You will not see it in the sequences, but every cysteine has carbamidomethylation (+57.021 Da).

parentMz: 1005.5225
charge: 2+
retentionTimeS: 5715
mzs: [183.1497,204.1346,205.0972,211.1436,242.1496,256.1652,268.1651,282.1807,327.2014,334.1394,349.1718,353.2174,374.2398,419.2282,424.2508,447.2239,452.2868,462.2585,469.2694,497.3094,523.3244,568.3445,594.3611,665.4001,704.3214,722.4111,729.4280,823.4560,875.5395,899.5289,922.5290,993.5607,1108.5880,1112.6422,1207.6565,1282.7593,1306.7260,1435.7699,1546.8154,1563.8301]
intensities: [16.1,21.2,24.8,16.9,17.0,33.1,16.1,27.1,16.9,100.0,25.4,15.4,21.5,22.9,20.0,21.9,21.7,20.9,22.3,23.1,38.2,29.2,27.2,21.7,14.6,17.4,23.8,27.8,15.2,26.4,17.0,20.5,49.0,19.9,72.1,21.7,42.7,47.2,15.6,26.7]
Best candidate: FGEIQEVVDAVTFLISDK
Est. probability: 99%
Mods: none | Elemental formula: C92H144N20O30 | Error: -2.6 ppm | Cleavages seen: 13 of 17 | Protein's organism: Psylliodes chrysocephalus | Measured neutral mass: 2009.030 Da | Residues the ladder does not order: F1-G2, F13-L14, S16-K18
Fragment matches:
349.1718 → y3 +SDK
462.2585 → y4 +I
722.4111 → y6 +FL
823.4560 → y7 +T
922.5290 → y8 +V
993.5607 → y9 +A
1108.5880 → y10 +D
1207.6565 → y11 +V
1306.7260 → y12 +V
1435.7699 → y13 +E
1563.8301 → y14 +Q
205.0972 → b2 +FG
334.1394 → b3 +E
447.2239 → b4 +I
704.3214 → b6 +QE
419.2282 → a4
242.1496 → internal IQ

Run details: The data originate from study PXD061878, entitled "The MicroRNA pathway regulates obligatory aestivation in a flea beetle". Sample species: Psylliodes chrysocephalus. Experimental condition: material: whole body, adult females (pool of 4). Proteins were subjected to digestion with trypsin. For these measurements the instrument was Q Exactive and fragmentation was done by HCD.